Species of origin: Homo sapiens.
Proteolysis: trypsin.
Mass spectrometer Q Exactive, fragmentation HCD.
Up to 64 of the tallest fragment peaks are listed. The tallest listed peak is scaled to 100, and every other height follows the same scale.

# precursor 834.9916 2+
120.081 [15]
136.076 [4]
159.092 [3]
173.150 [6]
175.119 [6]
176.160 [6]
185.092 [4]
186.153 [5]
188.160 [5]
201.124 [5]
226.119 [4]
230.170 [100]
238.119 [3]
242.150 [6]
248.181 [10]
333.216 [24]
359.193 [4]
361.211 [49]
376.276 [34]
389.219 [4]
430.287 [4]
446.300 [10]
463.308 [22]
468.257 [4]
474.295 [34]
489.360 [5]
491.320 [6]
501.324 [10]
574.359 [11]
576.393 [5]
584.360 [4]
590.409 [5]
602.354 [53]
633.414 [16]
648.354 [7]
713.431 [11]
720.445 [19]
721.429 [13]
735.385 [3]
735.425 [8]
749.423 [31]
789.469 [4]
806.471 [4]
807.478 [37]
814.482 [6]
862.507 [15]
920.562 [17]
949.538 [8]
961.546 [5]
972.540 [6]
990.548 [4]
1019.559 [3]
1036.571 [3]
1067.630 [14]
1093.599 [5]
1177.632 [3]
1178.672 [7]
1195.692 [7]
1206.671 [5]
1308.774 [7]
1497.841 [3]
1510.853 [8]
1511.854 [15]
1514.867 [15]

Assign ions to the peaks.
{"y1": 376.276, "y2": 463.308, "y3": 576.393, "y4": 633.414, "y5": 720.445, "y6": 807.478, "y7": 920.562, "y8": 1067.630, "y9": 1195.692, "y10": 1308.774, "b1": 361.211, "b2": 474.295, "b3": 602.354, "b4": 749.423, "b5": 862.507, "b6": 949.538, "b7": 1036.571, "b8": 1093.599, "b9": 1206.671, "y6-H2O": 789.469, "y9-NH3": 1178.672, "a1": 333.216, "a2": 446.300, "a3": 574.359, "a4": 721.429, "int(IS)": 201.124, "int(LQ)": 242.150, "int(LQF)": 389.219, "imm F": 120.081, "cleaved tag": 230.170}

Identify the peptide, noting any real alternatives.
(+229.16)-MLQFISSGLSK(+229.16) (99%)